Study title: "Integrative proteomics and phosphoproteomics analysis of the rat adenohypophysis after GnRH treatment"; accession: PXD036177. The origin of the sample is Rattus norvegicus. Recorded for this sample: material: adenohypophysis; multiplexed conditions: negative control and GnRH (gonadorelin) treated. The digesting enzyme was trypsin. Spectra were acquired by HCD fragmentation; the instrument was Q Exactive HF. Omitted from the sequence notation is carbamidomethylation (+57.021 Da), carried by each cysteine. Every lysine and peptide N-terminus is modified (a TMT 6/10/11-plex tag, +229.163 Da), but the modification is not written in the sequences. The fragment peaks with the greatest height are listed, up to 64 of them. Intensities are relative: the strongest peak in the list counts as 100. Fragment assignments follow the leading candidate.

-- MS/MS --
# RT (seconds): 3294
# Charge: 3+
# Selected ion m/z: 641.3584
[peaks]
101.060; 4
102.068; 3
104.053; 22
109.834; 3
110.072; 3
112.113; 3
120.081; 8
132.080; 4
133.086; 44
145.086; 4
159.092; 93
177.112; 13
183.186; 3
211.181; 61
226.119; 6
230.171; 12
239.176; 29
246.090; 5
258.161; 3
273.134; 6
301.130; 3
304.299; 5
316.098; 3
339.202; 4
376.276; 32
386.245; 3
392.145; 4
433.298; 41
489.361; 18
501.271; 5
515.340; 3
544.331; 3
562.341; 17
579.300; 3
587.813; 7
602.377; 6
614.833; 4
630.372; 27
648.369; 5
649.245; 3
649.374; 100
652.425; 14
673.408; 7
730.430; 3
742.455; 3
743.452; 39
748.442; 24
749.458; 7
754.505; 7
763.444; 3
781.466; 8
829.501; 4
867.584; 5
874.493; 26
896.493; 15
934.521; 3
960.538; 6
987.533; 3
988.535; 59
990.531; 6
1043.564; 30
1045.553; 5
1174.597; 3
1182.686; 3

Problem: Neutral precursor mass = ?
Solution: 1921.053 Da, found by subtracting 1.00728 from the m/z and multiplying the difference by 3.

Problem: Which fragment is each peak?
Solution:
m/z 104.05: Imm-M
m/z 159.09: Imm-W
m/z 230.17: intact tag
m/z 246.09: MN internal
m/z 273.13: NW-CO internal
m/z 301.13: NW internal
m/z 376.28: y1
m/z 433.30: y2
m/z 515.34: b3
m/z 544.33: y3-H2O
m/z 562.34: y3
m/z 602.38: a4
m/z 630.37: b4
m/z 649.37: y4
m/z 730.43: y5-H2O
m/z 743.45: b5
m/z 748.44: y5
m/z 874.49: b6
m/z 934.52: y6
m/z 960.54: a7
m/z 988.54: b7

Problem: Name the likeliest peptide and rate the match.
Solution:
  ALTDLMNWVSEGK - 90%

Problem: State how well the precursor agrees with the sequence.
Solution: From the calculated m/z, 641.3534, an error of +7.7 ppm follows.

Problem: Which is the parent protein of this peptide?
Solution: Prostaglandin reductase 1 (Ptgr1, P97584), residues 283 to 295; the same sequence is also encoded elsewhere (other genes: 1).

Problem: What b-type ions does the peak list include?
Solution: b3, b4, b5, b6 and b7.

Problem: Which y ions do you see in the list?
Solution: y1, y2, y3, y4, y5 and y6.